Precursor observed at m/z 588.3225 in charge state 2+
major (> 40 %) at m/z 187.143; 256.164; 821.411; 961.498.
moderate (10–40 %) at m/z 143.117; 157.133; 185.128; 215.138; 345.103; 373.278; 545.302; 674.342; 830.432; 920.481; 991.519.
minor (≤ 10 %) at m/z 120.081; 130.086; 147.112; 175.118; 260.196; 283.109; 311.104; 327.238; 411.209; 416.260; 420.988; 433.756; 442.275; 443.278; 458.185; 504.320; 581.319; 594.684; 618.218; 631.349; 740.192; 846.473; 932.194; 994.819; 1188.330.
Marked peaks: 175.12 y1, 416.26 y4, 545.30 y5, 674.34 y6, 821.41 y7, 411.21 y7^2, 920.48 y8, 991.52 y9, 185.13 b2, 256.16 b3, 157.13 a2, 120.08 imm. F
Peptide call: ALAVFEEAGLR (confident, 99%)
Modified residues: none
Intensity explained: 47%
Source protein: Pyrroline-5-carboxylate reductase (proC, A0A2K8UHA2)
Organism: Candidatus Thiodictyon
Observed mass: 1174.630 Da
Order taken from the database: A1-L2, A8-L10

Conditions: Material from Candidatus Thiodictyon syntrophicum str. Cad16 was analysed. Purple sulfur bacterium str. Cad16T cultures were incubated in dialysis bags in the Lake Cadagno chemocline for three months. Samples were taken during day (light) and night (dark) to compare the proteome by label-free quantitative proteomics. Proteins were digested with trypsin. Spectra from Q Exactive, fragmentation method HCD.